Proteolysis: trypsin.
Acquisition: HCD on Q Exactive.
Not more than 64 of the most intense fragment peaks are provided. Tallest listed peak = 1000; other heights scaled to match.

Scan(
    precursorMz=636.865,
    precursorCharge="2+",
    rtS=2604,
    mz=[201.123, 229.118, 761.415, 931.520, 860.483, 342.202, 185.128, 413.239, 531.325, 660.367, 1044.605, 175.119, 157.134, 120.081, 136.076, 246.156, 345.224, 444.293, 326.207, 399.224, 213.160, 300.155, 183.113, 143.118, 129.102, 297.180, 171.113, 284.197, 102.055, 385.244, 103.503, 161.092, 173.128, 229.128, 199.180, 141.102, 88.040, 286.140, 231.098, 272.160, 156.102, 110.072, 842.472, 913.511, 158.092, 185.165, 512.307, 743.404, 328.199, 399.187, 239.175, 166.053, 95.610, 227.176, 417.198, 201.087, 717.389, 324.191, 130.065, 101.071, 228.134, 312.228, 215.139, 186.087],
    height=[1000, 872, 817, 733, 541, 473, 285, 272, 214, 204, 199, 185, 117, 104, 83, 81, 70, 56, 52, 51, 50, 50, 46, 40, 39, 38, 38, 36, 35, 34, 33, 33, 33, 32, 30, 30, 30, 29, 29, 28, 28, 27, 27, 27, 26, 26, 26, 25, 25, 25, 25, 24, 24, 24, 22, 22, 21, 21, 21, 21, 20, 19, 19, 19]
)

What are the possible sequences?
DIIGITESVVAR (prob. 99%)

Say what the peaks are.
201.123  a2+
229.118  b2+
761.415  y7+
931.520  y9+
342.202  b3+
531.325  y5+
660.367  y6+
1044.605  y10+
175.119  y1+
246.156  y2+
345.224  y3+
444.293  y4+
399.224  b4+
143.118  int IG-CO
171.113  int IG
284.197  int IIG
102.055  imm E
385.244  int IGIT
229.128  y2-NH3+
199.180  int II-CO
88.040  a1+
231.098  int TE
272.160  int GIT
913.511  y9-H2O+
158.092  y1-NH3+
512.307  b5+
743.404  y7-H2O+
328.199  y3-NH3+
227.176  int II
417.198  int TESV
324.191  b3-H2O+
215.139  int IT

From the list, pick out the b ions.
b2, b3, b4 and b5.

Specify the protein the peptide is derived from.
Coenzyme F420:L-glutamate ligase-like domain-containing protein (Cst_c10080, L7VNG7, Thermoclostridium stercorarium), residues 46 to 57.

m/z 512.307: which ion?
m/z 512.307 is assigned as b5+, that is, the first 5 residues (DIIGI), charge 1+.

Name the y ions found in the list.
y1, y2, y3, y4, y5, y6, y7, y9 and y10.